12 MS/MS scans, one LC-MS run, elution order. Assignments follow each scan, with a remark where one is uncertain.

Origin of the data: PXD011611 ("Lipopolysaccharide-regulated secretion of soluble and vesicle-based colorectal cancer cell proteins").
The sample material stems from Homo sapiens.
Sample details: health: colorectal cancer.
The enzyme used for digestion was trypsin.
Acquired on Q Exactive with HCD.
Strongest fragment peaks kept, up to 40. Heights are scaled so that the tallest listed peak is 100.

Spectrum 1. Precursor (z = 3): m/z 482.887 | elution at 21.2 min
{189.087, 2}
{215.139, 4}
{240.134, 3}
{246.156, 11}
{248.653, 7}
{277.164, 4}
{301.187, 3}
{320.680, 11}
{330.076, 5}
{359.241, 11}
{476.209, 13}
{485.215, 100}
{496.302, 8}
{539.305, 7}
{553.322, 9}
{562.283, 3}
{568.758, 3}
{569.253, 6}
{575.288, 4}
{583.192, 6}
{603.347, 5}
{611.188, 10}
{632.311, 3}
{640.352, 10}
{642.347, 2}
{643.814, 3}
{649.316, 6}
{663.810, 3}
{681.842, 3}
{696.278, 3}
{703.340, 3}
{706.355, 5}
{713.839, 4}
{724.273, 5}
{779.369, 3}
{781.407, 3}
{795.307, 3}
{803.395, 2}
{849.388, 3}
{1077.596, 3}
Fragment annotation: nothing assigned
ID: unassigned

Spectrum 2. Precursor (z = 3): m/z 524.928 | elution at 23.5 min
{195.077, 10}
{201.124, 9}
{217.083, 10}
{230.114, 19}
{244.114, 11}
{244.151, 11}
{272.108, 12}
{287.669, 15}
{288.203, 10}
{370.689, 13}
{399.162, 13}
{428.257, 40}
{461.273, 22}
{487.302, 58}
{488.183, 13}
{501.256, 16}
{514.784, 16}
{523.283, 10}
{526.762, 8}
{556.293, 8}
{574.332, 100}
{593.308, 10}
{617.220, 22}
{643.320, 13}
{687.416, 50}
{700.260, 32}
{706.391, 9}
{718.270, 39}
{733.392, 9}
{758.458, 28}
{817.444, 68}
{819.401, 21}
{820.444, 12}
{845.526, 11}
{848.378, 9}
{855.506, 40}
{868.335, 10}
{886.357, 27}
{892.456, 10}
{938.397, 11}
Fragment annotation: 487.302 y4, 244.151 y4^2, 574.332 y5 +S, 287.669 y5^2, 687.416 y6 +I, 758.458 y7 +A, 855.506 y8 +P, 428.257 y8^2, 272.108 b2 +PC[Propionamide], 488.183 b4 +SE, 617.220 b5 +E, 718.270 b6 +T, 886.357 b8 +PA, 700.260 b6-18, 244.114 a2, 201.124 int(IS), 217.083 int(SE)
ID: PC[Propionamide]SEETPAISPSKR
ID confidence: 75%
Could also be: something unlisted, probability 25%

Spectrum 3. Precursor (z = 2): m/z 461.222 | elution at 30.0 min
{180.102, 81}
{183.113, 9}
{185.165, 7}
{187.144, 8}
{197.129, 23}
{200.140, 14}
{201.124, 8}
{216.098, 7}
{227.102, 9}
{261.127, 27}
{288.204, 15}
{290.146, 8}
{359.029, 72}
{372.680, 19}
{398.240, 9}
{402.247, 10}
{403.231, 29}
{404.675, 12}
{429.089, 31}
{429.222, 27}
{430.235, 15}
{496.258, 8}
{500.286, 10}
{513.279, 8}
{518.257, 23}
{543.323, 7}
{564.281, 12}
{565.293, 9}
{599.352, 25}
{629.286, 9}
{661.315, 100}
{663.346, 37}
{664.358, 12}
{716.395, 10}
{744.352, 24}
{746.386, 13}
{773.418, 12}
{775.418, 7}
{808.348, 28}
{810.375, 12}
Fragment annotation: 290.146 y2 +DR, 403.231 y3 +L, 518.257 y4 +D, 661.315 y5 +E[Methyl], 808.348 y6 +M[Oxidation], 404.675 y6^2, 261.127 b2 +LM[Oxidation], 744.352 y6-64, 372.680 y6-64^2, 197.129 b2-64, 429.222 parent-64^2
ID: LM[Oxidation]E[Methyl]DLDR
ID confidence: 90%
Could also be: none found

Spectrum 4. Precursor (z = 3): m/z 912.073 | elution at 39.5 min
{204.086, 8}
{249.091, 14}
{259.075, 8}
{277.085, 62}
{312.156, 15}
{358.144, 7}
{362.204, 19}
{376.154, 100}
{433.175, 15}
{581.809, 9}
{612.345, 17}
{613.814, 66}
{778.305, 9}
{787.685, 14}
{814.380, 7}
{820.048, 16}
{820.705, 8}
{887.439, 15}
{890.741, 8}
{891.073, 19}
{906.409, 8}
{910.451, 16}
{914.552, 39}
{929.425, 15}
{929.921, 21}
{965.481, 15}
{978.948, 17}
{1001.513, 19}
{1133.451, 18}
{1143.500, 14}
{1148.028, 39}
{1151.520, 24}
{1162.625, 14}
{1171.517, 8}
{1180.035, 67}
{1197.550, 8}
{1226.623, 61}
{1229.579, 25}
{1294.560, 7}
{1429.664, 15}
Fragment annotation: 362.204 y4, 612.345 y6 +HL, 887.439 y8 +M[Oxidation]Q, 1226.623 y11 +PEL, 613.814 y11^2, 929.425 y17^2, 978.948 y18^2 +V, 778.305 b7, 1294.560 b24^2, 1162.625 y11-64, 890.741 parent-64^3, 906.409 parent-17^3, 891.073 parent-64^3+i, 929.921 y17^2+i
ID: MEVGPTM[Dioxidation]VGDEQSDPELM[Oxidation]QHLGASK
ID confidence: 20%
Could also be: M[Dioxidation]EVGPTMVGDEQSDPELM[Oxidation]QHLGASK, probability 15%; something unlisted, probability 65%

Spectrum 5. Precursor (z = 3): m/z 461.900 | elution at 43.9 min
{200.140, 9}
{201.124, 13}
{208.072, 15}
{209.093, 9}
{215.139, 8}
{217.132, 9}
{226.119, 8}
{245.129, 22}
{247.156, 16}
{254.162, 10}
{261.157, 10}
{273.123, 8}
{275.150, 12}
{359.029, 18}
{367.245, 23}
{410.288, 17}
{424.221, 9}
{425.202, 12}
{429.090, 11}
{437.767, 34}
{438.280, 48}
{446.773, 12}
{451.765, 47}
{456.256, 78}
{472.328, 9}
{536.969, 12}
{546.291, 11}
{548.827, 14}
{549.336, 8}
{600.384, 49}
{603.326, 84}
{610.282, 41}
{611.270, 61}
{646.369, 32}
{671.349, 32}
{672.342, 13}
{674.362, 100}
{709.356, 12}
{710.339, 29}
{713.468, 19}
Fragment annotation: 425.202 y3 +YN[Deamidated]K, 611.270 y5 +GE, 710.339 y6 +V, 456.256 b4, 603.326 b5 +F, 674.362 b6 +A, 610.282 b11-18^2, 646.369 a6
ID: RALDFAVGEYN[Deamidated]K
ID confidence: 60%
Could also be: something unlisted, probability 40%

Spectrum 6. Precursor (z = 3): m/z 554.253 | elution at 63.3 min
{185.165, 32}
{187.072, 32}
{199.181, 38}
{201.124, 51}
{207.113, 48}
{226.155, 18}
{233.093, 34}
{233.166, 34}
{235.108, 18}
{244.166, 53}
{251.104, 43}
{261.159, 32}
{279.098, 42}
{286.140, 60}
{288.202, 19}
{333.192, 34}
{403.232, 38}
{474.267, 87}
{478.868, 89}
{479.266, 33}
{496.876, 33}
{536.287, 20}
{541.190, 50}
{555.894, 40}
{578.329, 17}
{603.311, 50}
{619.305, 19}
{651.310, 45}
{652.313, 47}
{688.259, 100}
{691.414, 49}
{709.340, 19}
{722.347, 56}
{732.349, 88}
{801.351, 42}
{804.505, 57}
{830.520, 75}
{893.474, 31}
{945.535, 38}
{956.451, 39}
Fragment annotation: 403.232 y3 +IDR, 474.267 y4 +A, 603.311 y5 +E, 732.349 y6 +E, 541.190 b4, 688.259 b5 +F, 801.351 b6 +L
ID: C[Pyro-carbamidomethyl]LHM[Oxidation]FLQEEAIDR
ID confidence: 70%
Could also be: something unlisted, probability 30%

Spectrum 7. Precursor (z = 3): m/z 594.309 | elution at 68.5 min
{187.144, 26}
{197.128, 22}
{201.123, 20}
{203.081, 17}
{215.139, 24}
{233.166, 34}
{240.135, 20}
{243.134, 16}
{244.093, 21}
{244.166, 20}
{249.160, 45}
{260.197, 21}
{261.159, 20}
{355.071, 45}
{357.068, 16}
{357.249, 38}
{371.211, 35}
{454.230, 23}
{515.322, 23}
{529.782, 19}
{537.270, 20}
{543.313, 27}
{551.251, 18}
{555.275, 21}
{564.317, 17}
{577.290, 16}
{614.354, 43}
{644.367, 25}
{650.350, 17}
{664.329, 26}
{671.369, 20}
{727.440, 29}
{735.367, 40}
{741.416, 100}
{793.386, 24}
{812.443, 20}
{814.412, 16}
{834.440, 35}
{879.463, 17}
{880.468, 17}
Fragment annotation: nothing assigned
ID: not identified

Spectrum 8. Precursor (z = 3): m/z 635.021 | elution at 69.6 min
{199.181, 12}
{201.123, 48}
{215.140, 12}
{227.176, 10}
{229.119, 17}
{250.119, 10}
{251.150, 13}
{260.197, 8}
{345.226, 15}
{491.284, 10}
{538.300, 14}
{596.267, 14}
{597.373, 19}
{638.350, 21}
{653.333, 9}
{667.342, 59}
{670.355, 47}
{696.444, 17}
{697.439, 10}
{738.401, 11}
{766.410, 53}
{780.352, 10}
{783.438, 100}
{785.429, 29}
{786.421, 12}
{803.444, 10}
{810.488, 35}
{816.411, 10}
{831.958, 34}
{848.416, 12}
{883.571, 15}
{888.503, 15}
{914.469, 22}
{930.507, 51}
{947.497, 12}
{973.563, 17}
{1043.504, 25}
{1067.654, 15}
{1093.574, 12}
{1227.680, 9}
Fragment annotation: 345.226 y3 +LGR, 670.355 y6 +DVE[Dehydrated], 783.438 y7 +L, 930.507 y8 +F, 1093.574 y9 +Y, 597.373 b6, 696.444 b7 +V, 810.488 b8 +N, 538.300 y5-17, 653.333 y6-17, 766.410 y7-17, 201.123 int(LD-28), 229.119 int(LD)
ID: KQIVAGVNYFLDVE[Dehydrated]LGR
ID confidence: 20%
Could also be: KQIVAGVNYFLD[Dehydrated]VELGR, probability 15%; something unlisted, probability 65%

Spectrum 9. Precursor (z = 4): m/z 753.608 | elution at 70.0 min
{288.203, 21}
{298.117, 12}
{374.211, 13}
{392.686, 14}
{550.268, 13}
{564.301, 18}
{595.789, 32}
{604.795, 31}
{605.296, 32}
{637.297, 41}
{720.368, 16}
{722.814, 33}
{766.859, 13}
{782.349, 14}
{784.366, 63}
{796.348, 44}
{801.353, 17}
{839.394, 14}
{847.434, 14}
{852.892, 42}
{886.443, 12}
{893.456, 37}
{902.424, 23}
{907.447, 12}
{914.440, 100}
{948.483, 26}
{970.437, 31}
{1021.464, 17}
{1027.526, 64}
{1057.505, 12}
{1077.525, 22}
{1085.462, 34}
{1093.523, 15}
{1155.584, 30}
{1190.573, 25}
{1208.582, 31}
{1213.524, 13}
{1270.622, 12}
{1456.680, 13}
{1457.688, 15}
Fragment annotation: 564.301 y5, 893.456 y8 +DTL, 1208.582 y10 +PW[Dioxidation], 604.795 y10^2, 722.814 b13^2, 796.348 b14^2 +F, 852.892 b15^2 +I, 902.424 b16^2 +V, 1093.523 y9-18, 1190.573 y10-18, 595.789 y10-18^2, 605.296 y10^2+i
ID: AEGDGKM[Oxidation]HITLC[Carbamidomethyl]DFIVPW[Dioxidation]DTLSTTQK
ID confidence: 35%
Could also be: something unlisted, probability 65%

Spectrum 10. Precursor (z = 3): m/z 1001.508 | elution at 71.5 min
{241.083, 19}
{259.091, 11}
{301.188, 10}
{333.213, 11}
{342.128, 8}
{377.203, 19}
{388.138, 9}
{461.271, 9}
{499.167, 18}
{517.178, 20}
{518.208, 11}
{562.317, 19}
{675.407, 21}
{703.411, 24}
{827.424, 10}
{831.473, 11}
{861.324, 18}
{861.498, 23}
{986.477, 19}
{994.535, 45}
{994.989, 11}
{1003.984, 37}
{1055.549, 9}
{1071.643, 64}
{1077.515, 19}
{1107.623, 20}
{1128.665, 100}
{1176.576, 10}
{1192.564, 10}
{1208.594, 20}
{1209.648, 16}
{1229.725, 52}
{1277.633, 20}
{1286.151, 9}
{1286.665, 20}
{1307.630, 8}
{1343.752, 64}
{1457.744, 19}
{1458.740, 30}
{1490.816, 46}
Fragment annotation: 703.411 y6, 831.473 y7 +Q, 994.535 y8 +Y, 1107.623 y9 +L, 1055.549 y18^2, 1286.151 y22^2, 1077.515 b19-18^2
ID: ASC[Carbamidomethyl]LYGQLPKFQ[Deamidated]DGDLTLYQSNTILR
ID confidence: 25%
Could also be: ASC[Carbamidomethyl]LYGQLPKFQDGDLTLYQSNTILR at M+1, probability 10%; something unlisted, probability 65%

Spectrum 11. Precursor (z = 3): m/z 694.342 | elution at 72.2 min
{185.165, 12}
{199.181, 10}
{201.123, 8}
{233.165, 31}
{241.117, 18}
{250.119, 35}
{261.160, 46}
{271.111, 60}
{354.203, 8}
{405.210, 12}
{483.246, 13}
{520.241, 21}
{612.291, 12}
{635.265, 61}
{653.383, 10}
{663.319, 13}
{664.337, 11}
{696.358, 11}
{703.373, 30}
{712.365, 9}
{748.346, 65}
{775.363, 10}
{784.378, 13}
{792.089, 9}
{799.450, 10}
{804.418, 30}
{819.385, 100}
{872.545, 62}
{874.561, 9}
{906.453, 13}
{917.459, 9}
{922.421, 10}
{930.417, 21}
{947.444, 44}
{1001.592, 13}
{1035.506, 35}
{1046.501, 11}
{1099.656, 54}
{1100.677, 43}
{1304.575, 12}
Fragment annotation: 405.210 y3 +TER, 520.241 y4 +D, 635.265 y5 +D, 748.346 y6 +L, 819.385 y7 +A, 947.444 y8 +Q, 1046.501 y9 +V, 1304.575 y11 +EE, 261.160 b2 +IF, 664.337 b5 +YPE[Methyl], 906.453 b7 +IE, 1035.506 b8 +E, 930.417 y8-17, 233.165 a2, 241.117 int(PE[Methyl]), 354.203 int(PE[Methyl]I), 483.246 int(PE[Methyl]IE), 612.291 int(PE[Methyl]IEE)
ID: IFYPE[Methyl]IEEVQALDDTER
ID confidence: 75%
Could also be: IFYPEIE[Methyl]EVQALDDTER, probability 10%; something unlisted, probability 15%

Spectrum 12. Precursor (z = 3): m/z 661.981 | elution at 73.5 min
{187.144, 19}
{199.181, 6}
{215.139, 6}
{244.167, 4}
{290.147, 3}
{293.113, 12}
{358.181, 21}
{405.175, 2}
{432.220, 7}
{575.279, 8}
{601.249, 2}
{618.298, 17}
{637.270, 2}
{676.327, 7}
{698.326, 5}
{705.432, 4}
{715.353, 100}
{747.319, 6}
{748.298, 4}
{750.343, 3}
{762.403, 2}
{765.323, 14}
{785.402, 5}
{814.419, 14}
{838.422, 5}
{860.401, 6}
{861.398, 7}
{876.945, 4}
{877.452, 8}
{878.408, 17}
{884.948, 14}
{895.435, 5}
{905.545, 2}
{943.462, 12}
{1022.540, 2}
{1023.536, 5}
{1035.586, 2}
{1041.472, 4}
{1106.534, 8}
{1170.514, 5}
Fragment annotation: 432.220 y3 +E[Methyl]NR, 618.298 y4 +W, 715.353 y5 +P, 358.181 y5^2, 814.419 y6 +V, 943.462 y7 +E, 1106.534 y8 +Y, 765.323 b6, 878.408 b7 +I, 1041.472 b8 +Y, 1170.514 b9 +E, 698.326 y5-17, 747.319 b6-18, 748.298 b6-17, 860.401 b7-18, 293.113 int(YE)
ID: QLC[Carbamidomethyl]SFEIYEVPWE[Methyl]NR
ID confidence: 85%
Could also be: something unlisted, probability 15%